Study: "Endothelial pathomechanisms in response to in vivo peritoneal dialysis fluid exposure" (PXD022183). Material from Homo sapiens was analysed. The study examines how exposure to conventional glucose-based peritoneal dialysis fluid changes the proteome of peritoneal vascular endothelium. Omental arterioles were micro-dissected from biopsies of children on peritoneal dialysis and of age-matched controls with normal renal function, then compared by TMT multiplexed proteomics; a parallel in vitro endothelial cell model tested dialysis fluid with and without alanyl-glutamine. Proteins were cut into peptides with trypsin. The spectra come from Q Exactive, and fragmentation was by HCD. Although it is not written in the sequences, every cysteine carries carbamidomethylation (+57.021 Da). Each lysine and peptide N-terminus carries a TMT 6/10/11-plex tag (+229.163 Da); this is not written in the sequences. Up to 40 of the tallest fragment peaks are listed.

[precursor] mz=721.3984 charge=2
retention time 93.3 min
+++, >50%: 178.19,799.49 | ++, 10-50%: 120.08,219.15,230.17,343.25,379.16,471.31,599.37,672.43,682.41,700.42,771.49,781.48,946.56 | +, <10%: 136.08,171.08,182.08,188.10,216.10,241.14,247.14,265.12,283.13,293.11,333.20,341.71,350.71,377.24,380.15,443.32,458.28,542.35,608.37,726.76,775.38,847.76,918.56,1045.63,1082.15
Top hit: LQAGTVFVNTY - 99%
Calculated monoisotopic mass: 1440.7816 Da; Backbone bonds with an ion: 10 of 10; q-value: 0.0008; From protein: Cytosolic 10-formyltetrahydrofolate dehydrogenase (ALDH1L1, O75891); Location: 853-863; Measured neutral mass: 1440.782 Da
Assigned peaks: 120.08 -> imm(F), 136.08 -> imm(Y), 182.08 -> y1, 188.10 -> NT-CO internal, 216.10 -> NT internal, 219.15 -> VF-CO internal, 230.17 -> intact tag, 247.14 -> VF internal, 265.12 -> y2-H2O, 283.13 -> y2, 343.25 -> b1, 379.16 -> y3-H2O, 380.15 -> y3-NH3, 443.32 -> a2, 471.31 -> b2, 542.35 -> b3, 599.37 -> b4, 672.43 -> a5, 682.41 -> b5-H2O, 700.42 -> b5, 771.49 -> a6, 781.48 -> b6-H2O, 799.49 -> b6, 918.56 -> a7, 946.56 -> b7, 1045.63 -> b8